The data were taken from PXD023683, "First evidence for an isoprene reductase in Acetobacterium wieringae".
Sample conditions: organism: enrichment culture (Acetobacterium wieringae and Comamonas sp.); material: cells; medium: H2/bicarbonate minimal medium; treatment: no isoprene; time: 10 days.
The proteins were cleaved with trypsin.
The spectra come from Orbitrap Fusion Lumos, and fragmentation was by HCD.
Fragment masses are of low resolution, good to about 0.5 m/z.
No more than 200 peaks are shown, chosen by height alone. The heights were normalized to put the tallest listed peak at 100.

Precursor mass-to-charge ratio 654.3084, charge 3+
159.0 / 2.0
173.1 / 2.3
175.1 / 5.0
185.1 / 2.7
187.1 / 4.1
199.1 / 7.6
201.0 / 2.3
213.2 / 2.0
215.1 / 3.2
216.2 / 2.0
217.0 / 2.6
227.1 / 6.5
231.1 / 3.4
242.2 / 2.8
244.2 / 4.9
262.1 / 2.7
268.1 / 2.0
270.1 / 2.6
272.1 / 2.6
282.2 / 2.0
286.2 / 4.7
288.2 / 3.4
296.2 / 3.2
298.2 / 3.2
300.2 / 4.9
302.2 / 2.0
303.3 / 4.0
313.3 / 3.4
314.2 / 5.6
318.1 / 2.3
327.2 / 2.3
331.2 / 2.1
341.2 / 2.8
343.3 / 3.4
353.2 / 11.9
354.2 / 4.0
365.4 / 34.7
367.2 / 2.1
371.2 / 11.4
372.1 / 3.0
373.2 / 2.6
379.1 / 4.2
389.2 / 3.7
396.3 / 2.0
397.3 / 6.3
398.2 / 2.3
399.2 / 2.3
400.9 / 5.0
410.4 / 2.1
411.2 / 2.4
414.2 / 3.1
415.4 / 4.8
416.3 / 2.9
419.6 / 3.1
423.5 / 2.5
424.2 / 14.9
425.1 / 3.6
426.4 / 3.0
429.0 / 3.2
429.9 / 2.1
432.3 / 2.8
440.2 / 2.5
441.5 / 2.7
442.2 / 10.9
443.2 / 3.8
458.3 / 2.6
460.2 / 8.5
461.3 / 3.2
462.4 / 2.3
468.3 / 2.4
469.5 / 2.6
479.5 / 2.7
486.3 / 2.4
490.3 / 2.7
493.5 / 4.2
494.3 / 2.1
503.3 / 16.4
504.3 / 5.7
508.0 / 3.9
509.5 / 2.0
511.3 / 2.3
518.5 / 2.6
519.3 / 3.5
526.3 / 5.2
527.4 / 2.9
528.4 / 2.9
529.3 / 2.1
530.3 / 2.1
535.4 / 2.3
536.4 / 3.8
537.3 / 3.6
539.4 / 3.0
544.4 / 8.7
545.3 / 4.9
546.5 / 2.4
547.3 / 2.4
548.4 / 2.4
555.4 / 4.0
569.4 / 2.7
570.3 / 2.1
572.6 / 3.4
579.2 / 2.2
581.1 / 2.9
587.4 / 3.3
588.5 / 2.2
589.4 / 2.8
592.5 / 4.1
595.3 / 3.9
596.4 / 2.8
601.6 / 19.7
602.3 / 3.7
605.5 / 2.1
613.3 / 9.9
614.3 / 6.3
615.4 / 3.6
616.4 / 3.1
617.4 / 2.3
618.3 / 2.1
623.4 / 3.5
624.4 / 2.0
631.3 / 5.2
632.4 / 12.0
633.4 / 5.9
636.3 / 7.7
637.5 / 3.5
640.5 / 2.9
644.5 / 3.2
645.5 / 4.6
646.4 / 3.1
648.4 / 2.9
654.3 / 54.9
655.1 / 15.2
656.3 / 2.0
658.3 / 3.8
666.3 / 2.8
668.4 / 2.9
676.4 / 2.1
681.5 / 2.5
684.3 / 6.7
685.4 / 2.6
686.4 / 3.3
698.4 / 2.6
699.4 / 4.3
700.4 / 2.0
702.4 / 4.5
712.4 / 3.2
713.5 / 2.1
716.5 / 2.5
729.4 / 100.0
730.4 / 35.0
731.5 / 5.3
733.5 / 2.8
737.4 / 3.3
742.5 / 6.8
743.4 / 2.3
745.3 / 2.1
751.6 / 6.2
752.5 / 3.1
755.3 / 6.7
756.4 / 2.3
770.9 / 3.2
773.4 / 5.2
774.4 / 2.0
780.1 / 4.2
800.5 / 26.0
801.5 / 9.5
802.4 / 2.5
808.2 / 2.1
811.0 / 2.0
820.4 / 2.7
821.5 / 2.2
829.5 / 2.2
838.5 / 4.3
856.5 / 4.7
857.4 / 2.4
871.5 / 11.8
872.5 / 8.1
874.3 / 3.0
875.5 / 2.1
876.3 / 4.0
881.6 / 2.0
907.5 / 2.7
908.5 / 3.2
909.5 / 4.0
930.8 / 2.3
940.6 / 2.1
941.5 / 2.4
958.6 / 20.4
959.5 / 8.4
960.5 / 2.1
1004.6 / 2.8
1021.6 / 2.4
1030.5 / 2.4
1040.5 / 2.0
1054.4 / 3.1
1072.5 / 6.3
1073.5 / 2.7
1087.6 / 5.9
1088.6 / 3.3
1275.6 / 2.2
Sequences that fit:
* ESATAPESTESAAPESQLR (98%)
PTMs: none
Formula: C79H129N23O35
Calculated monoisotopic mass: 1959.9021 Da
Precursor mass error: +0.6 ppm
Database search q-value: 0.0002
Neutral mass: 1959.903 Da
Matched peaks:
729.4 → y6
730.4 → y6 13C
365.4 → y6(2+)
800.5 → y7
958.6 → y9
503.3 → y4
632.4 → y5
871.5 → y8
371.2 → b4-H2O
442.2 → b5-H2O
801.5 → y7 13C
544.4 → y10(2+)
460.2 → b5
959.5 → y9 13C
872.5 → y8 13C
1087.6 → y10
633.4 → y5 13C
504.3 → y4 13C
443.2 → b5-H2O 13C
389.2 → b4
1088.6 → y10 13C
686.4 → b7
461.3 → b5 13C
372.1 → b4-H2O 13C